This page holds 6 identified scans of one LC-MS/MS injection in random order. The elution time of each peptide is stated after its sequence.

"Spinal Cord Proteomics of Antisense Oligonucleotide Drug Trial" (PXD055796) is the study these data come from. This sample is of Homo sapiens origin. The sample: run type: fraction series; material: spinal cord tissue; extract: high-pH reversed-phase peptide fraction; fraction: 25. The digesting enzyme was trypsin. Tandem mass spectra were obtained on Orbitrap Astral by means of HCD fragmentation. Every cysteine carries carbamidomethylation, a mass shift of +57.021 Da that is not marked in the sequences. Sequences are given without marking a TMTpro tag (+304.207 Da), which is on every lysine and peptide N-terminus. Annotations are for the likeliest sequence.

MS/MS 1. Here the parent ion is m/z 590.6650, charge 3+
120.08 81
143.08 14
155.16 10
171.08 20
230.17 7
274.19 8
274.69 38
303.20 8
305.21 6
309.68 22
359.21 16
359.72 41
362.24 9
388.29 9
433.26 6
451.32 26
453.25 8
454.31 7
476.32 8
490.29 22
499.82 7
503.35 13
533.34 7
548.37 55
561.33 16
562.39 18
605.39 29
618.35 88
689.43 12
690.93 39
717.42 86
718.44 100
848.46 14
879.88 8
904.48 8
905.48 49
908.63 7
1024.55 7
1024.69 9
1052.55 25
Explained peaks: 451.32 y1, 548.37 y2, 274.69 y2 2+, 605.39 y3, 303.20 y3 2+, 718.44 y4, 359.72 y4 2+, 433.26 y5 2+, 362.24 b1, 490.29 b2, 561.33 b3, 618.35 b4, 717.42 b5, 848.46 b6, 905.48 b7, 1052.55 b8, 453.25 y6-NH3 2+, 533.34 a3, 689.43 a5, 1024.55 a8, 143.08 internal-P[Oxidation]G-CO, 171.08 internal-P[Oxidation]G, 120.08 imm. F, 305.21 intact tag
Top hit: GQAGVMGFP[Oxidation]GPK [99%]
RT: 6.1 min

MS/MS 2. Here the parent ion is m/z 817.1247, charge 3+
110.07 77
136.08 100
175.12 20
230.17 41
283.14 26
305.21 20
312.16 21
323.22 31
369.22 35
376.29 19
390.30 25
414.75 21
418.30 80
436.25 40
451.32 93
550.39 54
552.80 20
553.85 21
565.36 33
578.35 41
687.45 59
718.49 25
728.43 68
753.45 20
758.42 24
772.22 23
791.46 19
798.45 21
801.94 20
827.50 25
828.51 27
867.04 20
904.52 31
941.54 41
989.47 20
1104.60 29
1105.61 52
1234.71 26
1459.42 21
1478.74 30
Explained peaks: 451.32 y1, 550.39 y2, 687.45 y3, 418.30 b1, 565.36 b2, 728.43 b3, 827.50 b4, 941.54 b5, 1104.60 b6, 390.30 a1, 110.07 imm. H, 136.08 imm. Y, 305.21 intact tag
Top hit: IFYVNYLSELSEHVK [99%]
RT: 13.9 min

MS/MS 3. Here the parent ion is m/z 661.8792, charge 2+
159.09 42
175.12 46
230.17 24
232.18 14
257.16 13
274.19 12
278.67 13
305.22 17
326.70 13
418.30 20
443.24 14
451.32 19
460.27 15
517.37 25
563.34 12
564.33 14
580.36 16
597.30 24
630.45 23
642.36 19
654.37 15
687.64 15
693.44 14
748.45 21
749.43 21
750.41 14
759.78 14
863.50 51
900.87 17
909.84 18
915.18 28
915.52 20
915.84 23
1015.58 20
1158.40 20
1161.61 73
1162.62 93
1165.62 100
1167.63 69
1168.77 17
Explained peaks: 175.12 y1, 274.19 y2, 460.27 y3, 564.33 b3, 750.41 b4, 863.50 b5, 257.16 y2-NH3, 443.24 y3-NH3, 159.09 imm. W, 305.22 intact tag
Top hit: STAWLWVR [98%]
RT: 9.5 min

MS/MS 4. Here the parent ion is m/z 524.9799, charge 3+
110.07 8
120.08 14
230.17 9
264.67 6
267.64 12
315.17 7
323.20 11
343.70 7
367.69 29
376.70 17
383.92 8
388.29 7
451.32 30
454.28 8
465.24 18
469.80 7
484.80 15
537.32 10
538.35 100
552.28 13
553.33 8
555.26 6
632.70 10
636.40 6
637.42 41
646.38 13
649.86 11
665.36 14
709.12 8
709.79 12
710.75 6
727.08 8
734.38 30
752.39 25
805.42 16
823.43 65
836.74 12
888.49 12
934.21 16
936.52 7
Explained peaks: 451.32 y1, 538.35 y2, 637.42 y3, 465.24 b1, 552.28 b2, 665.36 b3, 752.39 b4, 823.43 b5, 936.52 b6, 734.38 b4-H2O, 805.42 b5-H2O
Top hit: CSLSALVSK [99%]
RT: 7.6 min

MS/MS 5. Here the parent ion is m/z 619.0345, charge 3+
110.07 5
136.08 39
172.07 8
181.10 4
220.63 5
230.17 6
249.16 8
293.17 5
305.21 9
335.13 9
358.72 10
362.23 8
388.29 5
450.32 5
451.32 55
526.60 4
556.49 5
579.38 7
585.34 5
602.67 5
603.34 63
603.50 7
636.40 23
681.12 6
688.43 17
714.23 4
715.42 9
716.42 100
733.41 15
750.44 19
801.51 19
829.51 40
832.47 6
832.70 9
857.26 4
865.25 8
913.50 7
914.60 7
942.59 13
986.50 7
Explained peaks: 451.32 y1, 579.38 y2, 636.40 y3, 750.44 y4, 913.50 y5, 362.23 b1, 603.34 b4, 716.42 b5, 829.51 b6, 942.59 b7, 733.41 y4-NH3, 585.34 b4-H2O, 688.43 a5, 801.51 a6, 914.60 a7, 172.07 internal-NG, 335.13 internal-YNG, 136.08 imm. Y, 305.21 intact tag
Top hit: GPSGLLLYNGQK [99%]
RT: 8.3 min

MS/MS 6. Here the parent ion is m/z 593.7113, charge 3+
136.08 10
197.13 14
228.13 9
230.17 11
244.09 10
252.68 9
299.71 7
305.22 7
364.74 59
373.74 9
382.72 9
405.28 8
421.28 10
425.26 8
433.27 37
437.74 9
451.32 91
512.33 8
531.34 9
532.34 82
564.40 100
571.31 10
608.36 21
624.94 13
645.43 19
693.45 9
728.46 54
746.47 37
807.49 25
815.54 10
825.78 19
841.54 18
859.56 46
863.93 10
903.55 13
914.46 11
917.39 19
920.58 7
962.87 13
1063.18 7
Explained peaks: 451.32 y1, 564.40 y2, 693.45 y3, 807.49 y4, 920.58 y5, 433.27 b1, 532.34 b2, 645.43 b3, 746.47 b4, 859.56 b5, 903.55 y5-NH3, 728.46 b4-H2O, 841.54 b5-H2O, 405.28 a1, 228.13 internal-LN, 244.09 internal-NE
Top hit: QVITLLNELK [99%]
RT: 13.8 min